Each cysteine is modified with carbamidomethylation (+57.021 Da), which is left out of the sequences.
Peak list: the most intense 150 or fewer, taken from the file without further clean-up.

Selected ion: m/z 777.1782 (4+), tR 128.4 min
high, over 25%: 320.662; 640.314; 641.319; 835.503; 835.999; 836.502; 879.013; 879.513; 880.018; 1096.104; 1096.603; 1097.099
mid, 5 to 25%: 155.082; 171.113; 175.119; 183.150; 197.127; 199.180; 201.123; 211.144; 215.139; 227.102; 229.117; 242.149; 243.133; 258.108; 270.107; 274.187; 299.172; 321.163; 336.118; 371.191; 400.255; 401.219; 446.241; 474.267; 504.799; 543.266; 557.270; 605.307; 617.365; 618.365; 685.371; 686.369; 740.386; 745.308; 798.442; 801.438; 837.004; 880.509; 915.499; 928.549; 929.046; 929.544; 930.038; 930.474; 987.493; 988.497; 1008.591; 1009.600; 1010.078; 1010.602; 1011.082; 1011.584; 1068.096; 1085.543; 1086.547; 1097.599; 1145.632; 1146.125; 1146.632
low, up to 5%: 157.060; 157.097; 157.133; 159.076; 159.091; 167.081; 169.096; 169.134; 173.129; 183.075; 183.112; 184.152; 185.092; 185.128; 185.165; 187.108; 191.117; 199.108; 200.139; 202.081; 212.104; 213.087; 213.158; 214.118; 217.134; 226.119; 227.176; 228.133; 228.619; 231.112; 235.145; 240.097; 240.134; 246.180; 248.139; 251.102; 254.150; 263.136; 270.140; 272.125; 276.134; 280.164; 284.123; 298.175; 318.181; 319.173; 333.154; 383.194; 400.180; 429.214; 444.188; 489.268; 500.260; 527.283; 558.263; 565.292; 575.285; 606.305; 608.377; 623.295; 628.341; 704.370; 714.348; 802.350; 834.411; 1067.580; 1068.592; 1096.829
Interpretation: IEQFGLQVGDYVSPLLRPAGILVPSHSGR (confident)
Mods: none; Theoretical neutral mass: 3104.6771 Da; Mass error: +2.1 ppm; Matched intensity: 71%; From protein: Multidrug resistance efflux pump, putative (SPO0645, Q5LVQ5); Protein's organism: Ruegeria pomeroyi; Order taken from the database: I1-E2, F4-G5, L6-Q7, P14-V23, S27-G28
Ions assigned: y1 (175.119); y3 (319.173); y4++ (228.619); y5 (543.266); y6 (640.314); y6++ (320.662); y16++ (835.503); y17++ (879.013); y18++ (928.549); y19++ (1010.078); y20++ (1067.580); y21++ (1096.104); y22++ (1145.632); b2 (243.133); b3 (371.191); b5 (575.285); b8 (915.499); y6-NH3 (623.295); y9-H2O++ (474.267); b5-H2O (557.270); b5-NH3 (558.263); a2 (215.139); int VG (157.097); int SP-H2O (167.081); int PA (169.096); int VP-CO (169.134); int GL (171.113); int PL-CO (183.150); int SP (185.092); int LV-CO (185.165); int VS (187.108); int VP (197.127); int LL-CO (199.180); int QV-CO (200.139); int PL (211.144); int LV (213.158); int PAG (226.119); int LL (227.176); int QV (228.133); int EQ-H2O (240.097); int LQ (242.149); int QF-CO (248.139); int EQ (258.108); int VGD (272.125); int QF (276.134); int SPL-H2O (280.164); int SPL (298.175); int GLQ (299.172); int FGL (318.181); int QFG (333.154); int GDY (336.118); int QVGD (400.180); int QFGL (446.241); int PL-CO 13C (184.152); y6++ 13C (321.163); y6 13C (641.319); y16++ 13C (835.999); y16++ 13C2 (836.502); y16++ 13C3 (837.004); y17++ 13C (879.513); y17++ 13C2 (880.018); y18++ 13C (929.046); y18++ 13C2 (929.544); y18++ 13C3 (930.038); y21++ 13C (1096.603); y21++ 13C2 (1097.099); y21++ 13C3 (1097.599); y22++ 13C (1146.125); y22++ 13C2 (1146.632)

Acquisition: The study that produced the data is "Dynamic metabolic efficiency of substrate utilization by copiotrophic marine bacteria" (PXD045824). Species in the dataset: Alteromonas macleodii and Ruegeria pomeroyi DSS-3. The sample: strain: DSS-3; material: cells; medium: acetate. Digestion: trypsin. The spectra were recorded on Orbitrap Fusion.